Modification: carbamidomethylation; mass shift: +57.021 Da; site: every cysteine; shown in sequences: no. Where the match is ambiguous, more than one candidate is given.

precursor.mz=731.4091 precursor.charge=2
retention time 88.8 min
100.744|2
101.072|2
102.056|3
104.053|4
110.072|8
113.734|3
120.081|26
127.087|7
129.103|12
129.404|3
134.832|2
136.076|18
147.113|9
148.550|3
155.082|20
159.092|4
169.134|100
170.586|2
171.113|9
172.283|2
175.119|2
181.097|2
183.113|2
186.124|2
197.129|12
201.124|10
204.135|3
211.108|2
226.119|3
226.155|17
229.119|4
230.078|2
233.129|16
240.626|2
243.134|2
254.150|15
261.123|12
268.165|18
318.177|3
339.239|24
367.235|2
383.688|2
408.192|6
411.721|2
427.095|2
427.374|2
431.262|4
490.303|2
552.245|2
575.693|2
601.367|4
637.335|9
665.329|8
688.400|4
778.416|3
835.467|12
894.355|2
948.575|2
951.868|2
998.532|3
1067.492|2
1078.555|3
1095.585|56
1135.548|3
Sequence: IGPVPYFSGLINGK, 0.99
Modifications: none
Elemental formula: C70H108N16O18
Theoretical neutral mass: 1460.8028 Da
Error: +0.6 ppm
Explained intensity: 46%
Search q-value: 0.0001
Matched peaks: 120.081 = Imm-F, 129.103 = y1-18, 136.076 = Imm-Y, 147.113 = y1, 171.113 = b2, 186.124 = y2-18, 204.135 = y2, 254.150 = internal-GPV, 268.165 = b3, 318.177 = y3, 339.239 = a4, 367.235 = b4, 408.192 = internal-PYF, 431.262 = y4, 552.245 = internal-PYFSG, 601.367 = y6, 665.329 = internal-PYFSGL, 688.400 = y7, 835.467 = y8, 998.532 = y9, 1078.555 = y10-17, 1095.585 = y10

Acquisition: Proteolytic enzyme: trypsin. Acquisition was done on Q Exactive.